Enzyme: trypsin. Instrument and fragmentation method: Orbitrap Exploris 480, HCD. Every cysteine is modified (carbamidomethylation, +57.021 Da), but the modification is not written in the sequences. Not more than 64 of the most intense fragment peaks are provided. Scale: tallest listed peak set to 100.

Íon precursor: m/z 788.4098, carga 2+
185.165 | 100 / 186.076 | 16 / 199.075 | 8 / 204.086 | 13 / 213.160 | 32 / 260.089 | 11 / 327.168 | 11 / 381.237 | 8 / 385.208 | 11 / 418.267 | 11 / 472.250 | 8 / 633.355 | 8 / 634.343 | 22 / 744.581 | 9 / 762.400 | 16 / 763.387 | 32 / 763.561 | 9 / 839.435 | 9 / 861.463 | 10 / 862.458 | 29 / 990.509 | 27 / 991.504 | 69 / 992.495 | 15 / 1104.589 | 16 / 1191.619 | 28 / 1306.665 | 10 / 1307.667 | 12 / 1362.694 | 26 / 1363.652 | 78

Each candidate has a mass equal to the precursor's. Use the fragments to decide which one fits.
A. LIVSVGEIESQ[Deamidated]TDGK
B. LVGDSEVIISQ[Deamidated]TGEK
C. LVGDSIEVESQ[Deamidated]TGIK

Best fit: C

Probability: 95%
Peak annotations: 185.165 a(2), 1363.652 y(13), 991.504 y(9), 213.160 b(2), 763.387 y(7), 862.458 y(8), 1191.619 y(11), 634.343 y(6), 1104.589 y(10), 260.089 int(GDS), 385.208 b(4), 418.267 y(4)